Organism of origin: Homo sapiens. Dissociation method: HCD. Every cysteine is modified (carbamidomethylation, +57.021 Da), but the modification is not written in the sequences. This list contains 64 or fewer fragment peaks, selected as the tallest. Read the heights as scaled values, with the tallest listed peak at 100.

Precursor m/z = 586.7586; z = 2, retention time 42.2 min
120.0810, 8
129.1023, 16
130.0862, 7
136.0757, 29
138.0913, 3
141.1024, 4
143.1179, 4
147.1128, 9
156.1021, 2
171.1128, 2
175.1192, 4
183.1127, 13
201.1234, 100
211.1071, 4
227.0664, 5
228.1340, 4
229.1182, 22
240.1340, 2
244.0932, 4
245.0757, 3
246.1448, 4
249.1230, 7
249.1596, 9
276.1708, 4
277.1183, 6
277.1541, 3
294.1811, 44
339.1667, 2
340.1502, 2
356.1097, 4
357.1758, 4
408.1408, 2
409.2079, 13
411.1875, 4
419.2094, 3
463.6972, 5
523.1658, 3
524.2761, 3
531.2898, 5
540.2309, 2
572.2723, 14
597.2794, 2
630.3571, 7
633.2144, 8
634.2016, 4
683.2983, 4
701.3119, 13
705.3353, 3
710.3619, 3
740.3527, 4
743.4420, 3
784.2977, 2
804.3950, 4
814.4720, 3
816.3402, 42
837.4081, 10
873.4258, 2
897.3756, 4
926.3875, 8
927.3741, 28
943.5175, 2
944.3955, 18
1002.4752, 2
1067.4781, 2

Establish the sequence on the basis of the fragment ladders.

The precursor is at m/z 586.7586, its charge is 2+, and its neutral mass is 1171.503 Da.

With water plus a proton (19.018) as the starting point, the y ladder from the C-terminus reads:
y1 147.1128: +128.0950 = K
y2 294.1811: +147.0683 = F
y3 409.2079: +115.0268 = D
y4 572.2723: +163.0644 = Y
y5 701.3119: +129.0396 = E
y6 816.3402: +115.0283 = D
y7 944.3955: +128.0553 = Q
The gap from the last y ion to the whole peptide (MH+) is 228.11, which corresponds to a gap (could be D + L/I, or E + V, in either order)

b ladder (N-terminus first), start = proton (1.007):
b2 229.1182: +228.1109 = a gap (could be D + L/I, or E + V, or M + P, in either order)
b3 357.1758: +128.0576 = Q

Partial sequence: <gap 228.1109>QDEYDFK.

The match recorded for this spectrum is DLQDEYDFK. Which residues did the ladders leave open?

DL weighs 228.111, for the gap of 228.1109.
Calculated mass 1171.503 Da; observed 1171.503 Da.

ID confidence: 99%
What each peak is: a(2) at 201.1234, y(2) at 294.1811, y(6) at 816.3402, Y immonium at 136.0757, y(7)-NH3 at 927.3741, b(2) at 229.1182, y(7) at 944.3955, y(1)-H2O at 129.1023, y(4) at 572.2723, y(3) at 409.2079, y(5) at 701.3119, y(1) at 147.1128, y(7)-H2O at 926.3875, F immonium at 120.0810, y(1)-NH3 at 130.0862, y(7)-H2O²⁺ at 463.6972, DE-H2O internal at 227.0664, y(5)-H2O at 683.2983, b(3) at 357.1758, b(2)-H2O at 211.1071, QD internal at 244.0932, y(2)-H2O at 276.1708, DE internal at 245.0757, y(2)-NH3 at 277.1541, DEYD internal at 523.1658, DEY internal at 408.1408, b(3)-NH3 at 340.1502, b(3)-H2O at 339.1667